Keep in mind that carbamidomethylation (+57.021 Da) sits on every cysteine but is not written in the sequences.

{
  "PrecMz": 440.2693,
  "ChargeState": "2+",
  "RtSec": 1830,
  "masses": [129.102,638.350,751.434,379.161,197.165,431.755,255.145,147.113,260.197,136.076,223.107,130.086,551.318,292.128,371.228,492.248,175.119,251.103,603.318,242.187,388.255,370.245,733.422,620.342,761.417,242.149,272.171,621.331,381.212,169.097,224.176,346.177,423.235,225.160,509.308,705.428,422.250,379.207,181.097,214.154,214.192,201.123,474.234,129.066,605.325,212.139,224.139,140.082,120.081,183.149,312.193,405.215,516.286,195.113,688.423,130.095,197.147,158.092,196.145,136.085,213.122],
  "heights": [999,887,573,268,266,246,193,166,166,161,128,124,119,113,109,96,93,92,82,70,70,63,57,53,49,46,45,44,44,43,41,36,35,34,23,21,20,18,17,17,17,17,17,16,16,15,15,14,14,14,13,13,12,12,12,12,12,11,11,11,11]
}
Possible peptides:
1. KISYQLK, 99%
Modifications: none; Chemical formula: C41H70N10O11; Calculated monoisotopic mass: 878.5226 Da; Mass error: +1.7 ppm; Share of listed intensity explained: 81%; Bonds covered: 6 of 6; Species: Homo sapiens
Peak labels: y(1) +K = 147.113 | y(2) +L = 260.197 | y(3) +Q = 388.255 | y(4) +Y = 551.318 | y(5) +S = 638.350 | y(6) +I = 751.434 | b(2) +KI = 242.187 | b(5) +SYQ = 620.342 | b(6) +L = 733.422 | y(1)-H2O = 129.102 | y(1)-NH3 = 130.086 | y(3)-H2O = 370.245 | y(3)-NH3 = 371.228 | b(2)-H2O = 224.176 | b(2)-NH3 = 225.160 | b(3)-NH3 = 312.193 | b(5)-NH3 = 603.318 | a(2) = 214.192 | a(6) = 705.428 | prec-NH3++ = 431.755 | int. IS = 201.123 | int. QL-CO = 214.154 | int. SY-CO = 223.107 | int. QL = 242.149 | int. SY = 251.103 | int. YQ = 292.128 | int. SYQ = 379.161 | int. YQL = 405.215 | int. ISYQ = 492.248 | imm. Y = 136.076

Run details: The sample under study is from Homo sapiens. Digestion enzyme: trypsin. Fragmentation | HCD.